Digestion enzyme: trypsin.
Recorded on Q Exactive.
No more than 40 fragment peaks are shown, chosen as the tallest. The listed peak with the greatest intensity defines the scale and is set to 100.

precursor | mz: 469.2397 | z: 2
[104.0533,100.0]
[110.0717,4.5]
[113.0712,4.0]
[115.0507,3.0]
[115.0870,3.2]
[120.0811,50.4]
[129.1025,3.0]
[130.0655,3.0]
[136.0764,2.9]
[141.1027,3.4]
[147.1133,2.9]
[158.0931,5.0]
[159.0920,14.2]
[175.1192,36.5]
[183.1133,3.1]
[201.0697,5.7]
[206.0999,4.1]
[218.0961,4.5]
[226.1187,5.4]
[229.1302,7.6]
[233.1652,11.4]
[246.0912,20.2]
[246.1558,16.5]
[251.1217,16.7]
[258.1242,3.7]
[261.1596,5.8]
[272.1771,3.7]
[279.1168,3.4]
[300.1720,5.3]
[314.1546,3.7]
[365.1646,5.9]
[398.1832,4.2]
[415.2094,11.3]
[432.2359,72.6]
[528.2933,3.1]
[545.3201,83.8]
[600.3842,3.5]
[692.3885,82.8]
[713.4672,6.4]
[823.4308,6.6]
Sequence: GGMFLWAR
Assignment confidence: 99%
Not ruled out: none
Chemical formula: C44H64N12O9S | Theoretical neutral mass: 936.4640 Da | Error: +0.9 ppm | Explained intensity: 89% | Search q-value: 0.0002 | Measured neutral mass: 936.465 Da | Residues the ladder does not order: none
Ions assigned: 175.1192 y1, 246.1558 y2, 432.2359 y3, 545.3201 y4, 692.3885 y5, 823.4308 y6, 115.0507 b2, 246.0912 b3, 158.0931 y1-NH3, 229.1302 y2-NH3, 415.2094 y3-NH3, 528.2933 y4-NH3, 218.0961 a3, 233.1652 int(FL-CO), 251.1217 int(MF-CO), 258.1242 int(WA), 261.1596 int(FL), 272.1771 int(LW-CO), 279.1168 int(MF), 300.1720 int(LW), 104.0533 imm(M), 120.0811 imm(F), 159.0920 imm(W)